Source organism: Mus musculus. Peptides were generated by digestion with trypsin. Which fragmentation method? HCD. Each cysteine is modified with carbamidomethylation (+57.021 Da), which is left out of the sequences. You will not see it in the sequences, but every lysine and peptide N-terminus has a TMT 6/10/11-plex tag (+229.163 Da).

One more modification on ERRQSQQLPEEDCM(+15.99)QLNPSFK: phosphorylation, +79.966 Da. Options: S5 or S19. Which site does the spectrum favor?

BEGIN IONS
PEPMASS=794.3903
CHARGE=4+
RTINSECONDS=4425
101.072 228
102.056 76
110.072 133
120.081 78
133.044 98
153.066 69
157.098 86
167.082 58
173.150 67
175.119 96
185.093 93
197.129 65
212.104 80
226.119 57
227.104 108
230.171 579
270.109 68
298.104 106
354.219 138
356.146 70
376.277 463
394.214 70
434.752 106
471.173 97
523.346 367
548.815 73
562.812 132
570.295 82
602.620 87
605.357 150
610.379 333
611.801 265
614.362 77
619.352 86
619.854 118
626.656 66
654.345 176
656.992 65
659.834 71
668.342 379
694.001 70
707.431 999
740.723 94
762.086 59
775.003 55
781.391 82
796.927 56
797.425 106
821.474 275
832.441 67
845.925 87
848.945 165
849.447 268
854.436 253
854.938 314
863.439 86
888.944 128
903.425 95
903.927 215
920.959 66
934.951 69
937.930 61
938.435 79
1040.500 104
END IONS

The ions y3 at 610.379, b8 2+ at 668.342 and y4 at 707.431 fit S5 and not S19. Result: site S5, ERRQS(+79.97)QQLPEEDCM(+15.99)QLNPSFK.

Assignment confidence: 99%
Annotated peaks: 707.43: y4, 230.17: whole tag, 376.28: y1, 668.34: b8 2+, 523.35: y2, 610.38: y3, 854.94: b12-H3PO4 2+ 13C, 821.47: y5, 611.80: b7 2+, 854.44: b12-H3PO4 2+, 101.07: Q immonium, 354.22: y4 2+, 562.81: b7-H3PO4 2+, 619.85: b8-H3PO4 2+ 13C, 227.10: int(PE), 797.43: b11-H3PO4 2+ 13C, 434.75: b5-H3PO4 2+, 133.04: C(cam) immonium, 471.17: int(PEED), 903.43: b12 2+, 185.09: int(PS), 602.62: b12 3+, 619.35: b8-H3PO4 2+, 157.10: int(PS-CO), 781.39: b10 2+, 212.10: int(NP), 120.08: F immonium, 102.06: E immonium, 659.83: b8-NH3 2+, 356.15: int(PEE), 167.08: int(PS-H2O), 796.93: b11-H3PO4 2+